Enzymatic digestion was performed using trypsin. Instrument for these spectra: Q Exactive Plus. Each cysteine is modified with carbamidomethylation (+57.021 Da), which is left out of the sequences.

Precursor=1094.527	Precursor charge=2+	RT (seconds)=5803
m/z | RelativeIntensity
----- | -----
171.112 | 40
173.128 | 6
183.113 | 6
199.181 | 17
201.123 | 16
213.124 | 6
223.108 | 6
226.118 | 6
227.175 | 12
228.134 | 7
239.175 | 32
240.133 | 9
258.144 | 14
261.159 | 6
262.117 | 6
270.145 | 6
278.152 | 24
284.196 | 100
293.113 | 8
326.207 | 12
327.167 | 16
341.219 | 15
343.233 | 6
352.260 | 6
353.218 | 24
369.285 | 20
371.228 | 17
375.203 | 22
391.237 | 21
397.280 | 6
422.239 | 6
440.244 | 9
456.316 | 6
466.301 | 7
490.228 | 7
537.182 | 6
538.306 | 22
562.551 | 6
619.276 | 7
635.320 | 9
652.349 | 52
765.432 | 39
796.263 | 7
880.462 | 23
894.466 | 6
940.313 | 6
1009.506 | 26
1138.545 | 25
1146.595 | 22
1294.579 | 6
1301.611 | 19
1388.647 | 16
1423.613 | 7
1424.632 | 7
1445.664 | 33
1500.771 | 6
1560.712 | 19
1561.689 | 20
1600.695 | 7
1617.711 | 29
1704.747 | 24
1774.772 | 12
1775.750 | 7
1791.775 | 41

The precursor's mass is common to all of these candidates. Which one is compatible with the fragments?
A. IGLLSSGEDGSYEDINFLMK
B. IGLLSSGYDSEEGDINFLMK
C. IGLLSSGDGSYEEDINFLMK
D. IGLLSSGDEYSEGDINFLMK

Option C. Match counts for b and y ions: 15 for A, 14 for B, 18 for C and 15 for D.

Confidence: almost certain
Ions assigned:
y2 278.152
y3 391.237
y4 538.306
y5 652.349
y6 765.432
y7 880.462
y8 1009.506
y9 1138.545
y10 1301.611
y11 1388.647
y12 1445.664
y14 1617.711
y15 1704.747
y16 1791.775
b2 171.112
b3 284.196
b4 397.280
b14 1423.613
y5-17 635.320
y14-17 1600.695
b5-18 466.301
a4 369.285
int. LS-28 173.128
int. LS-18 183.113
int. LL-28 199.181
int. LS 201.123
int. LL 227.175
int. IN 228.134
int. FL 261.159
int. NF 262.117
int. YE 293.113
int. GLLS 371.228
int. INF 375.203
int. DINF 490.228
int. YEED 537.182